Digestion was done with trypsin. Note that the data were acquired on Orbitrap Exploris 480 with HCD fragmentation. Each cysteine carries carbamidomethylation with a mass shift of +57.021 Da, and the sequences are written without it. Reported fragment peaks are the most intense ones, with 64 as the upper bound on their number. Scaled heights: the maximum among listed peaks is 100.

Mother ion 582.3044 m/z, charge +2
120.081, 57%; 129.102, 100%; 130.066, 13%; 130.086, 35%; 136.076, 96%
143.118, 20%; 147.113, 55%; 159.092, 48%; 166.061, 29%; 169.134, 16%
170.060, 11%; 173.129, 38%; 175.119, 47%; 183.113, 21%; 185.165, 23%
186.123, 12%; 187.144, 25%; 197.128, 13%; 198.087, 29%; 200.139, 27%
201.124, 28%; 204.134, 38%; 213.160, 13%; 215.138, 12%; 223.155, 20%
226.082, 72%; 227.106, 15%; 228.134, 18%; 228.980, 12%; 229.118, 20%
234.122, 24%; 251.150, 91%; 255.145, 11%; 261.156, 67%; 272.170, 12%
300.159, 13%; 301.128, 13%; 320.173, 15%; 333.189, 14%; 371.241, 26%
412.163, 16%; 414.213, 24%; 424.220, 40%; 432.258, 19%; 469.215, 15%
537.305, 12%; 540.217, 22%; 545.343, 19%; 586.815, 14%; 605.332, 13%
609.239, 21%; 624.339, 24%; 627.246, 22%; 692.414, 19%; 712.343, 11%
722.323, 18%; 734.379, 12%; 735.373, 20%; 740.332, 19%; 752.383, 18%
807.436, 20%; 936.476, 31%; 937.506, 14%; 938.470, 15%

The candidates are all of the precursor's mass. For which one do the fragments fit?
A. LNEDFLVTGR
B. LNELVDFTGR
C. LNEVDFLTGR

A, i.e. LNEDFLVTGR. Count of matched b and y ions: 8 for A, 5 for B and 5 for C.

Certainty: confident
Fragment ions: 120.081 immonium F; 175.119 y1; 200.139 a2; 228.134 b2; 333.189 y3; 432.258 y4; 545.343 y5; 692.414 y6; 807.436 y7; 936.476 y8